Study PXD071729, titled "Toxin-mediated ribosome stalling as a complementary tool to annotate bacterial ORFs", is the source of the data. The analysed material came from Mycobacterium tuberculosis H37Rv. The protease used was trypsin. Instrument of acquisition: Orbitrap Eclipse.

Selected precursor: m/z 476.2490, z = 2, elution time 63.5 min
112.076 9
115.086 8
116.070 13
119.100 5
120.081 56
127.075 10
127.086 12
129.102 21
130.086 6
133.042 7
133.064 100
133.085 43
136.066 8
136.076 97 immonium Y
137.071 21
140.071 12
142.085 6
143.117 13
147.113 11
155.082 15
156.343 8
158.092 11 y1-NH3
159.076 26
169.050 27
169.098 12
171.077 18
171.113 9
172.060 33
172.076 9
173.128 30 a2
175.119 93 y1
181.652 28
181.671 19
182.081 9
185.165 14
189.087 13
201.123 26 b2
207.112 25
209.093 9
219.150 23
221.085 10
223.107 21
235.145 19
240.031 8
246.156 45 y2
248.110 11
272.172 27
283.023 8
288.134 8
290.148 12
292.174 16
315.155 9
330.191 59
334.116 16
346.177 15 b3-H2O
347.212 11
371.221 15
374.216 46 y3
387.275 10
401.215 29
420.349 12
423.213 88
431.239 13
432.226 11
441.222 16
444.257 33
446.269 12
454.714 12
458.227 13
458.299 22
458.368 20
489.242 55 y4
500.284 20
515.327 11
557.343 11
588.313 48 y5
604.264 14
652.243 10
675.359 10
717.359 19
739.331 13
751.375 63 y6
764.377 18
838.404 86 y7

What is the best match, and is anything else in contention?
LSYVDQAR
Conf.: 0.99
Runners-up: n/a

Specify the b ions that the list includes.
b2.

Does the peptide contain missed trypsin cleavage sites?
No site was missed.